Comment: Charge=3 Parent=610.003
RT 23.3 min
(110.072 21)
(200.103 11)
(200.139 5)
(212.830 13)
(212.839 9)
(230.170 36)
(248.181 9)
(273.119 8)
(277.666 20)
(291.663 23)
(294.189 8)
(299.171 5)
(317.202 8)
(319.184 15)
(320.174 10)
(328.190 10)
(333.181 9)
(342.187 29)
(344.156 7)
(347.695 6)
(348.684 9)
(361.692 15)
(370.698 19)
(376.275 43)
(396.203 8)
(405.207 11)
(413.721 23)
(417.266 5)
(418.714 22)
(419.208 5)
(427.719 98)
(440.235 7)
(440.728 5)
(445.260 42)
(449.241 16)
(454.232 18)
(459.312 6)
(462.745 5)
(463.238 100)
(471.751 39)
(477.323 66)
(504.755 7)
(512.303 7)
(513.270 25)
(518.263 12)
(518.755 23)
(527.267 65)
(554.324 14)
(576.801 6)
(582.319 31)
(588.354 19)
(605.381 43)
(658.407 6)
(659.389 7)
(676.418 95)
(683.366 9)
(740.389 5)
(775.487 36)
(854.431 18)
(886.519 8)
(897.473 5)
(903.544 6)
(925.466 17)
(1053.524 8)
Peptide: (+229.16)-SQHTGNAQVAQTK(+229.16)
Confidence: 99%
Also possible: -
Theoretical neutral mass: 1827.0005 Da
Matched intensity: 80%
Bonds covered: 12 of 12
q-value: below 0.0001
Source protein: ATP-dependent RNA helicase (DDX1, A0A5F5PUY6)
Position in protein: 334-346
Protein's organism: Equus caballus
Order not shown by the fragments: none
Fragment assignments:
376.275  y1
477.323  y2
605.381  y3
676.418  y4
775.487  y5
903.544  y6
317.202  b1
445.260  b2
582.319  b3
291.663  b3^2+
683.366  b4
342.187  b4^2+
740.389  b5
370.698  b5^2+
854.431  b6
427.719  b6^2+
925.466  b7
463.238  b7^2+
1053.524  b8
527.267  b8^2+
576.801  b9^2+
459.312  y2-H2O
588.354  y3-NH3
294.189  y3-H2O^2+
658.407  y4-H2O
659.389  y4-NH3
886.519  y6-NH3
333.181  b4-H2O^2+
361.692  b5-H2O^2+
418.714  b6-H2O^2+
419.208  b6-NH3^2+
454.232  b7-H2O^2+
518.263  b8-H2O^2+
518.755  b8-NH3^2+
417.266  a2
554.324  a3
897.473  a7
200.103  int AQ
273.119  int TGN
299.171  int AQV
344.156  int TGNA
110.072  H immonium
230.170  whole tag

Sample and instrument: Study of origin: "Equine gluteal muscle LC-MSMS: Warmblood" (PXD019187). Source organism: Equus caballus. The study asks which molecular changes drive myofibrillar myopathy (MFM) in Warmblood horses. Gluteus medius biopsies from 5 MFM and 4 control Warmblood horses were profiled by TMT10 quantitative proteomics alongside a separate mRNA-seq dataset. The peptides come from proteins digested with trypsin. The experiment used Q Exactive HF as its mass spectrometer.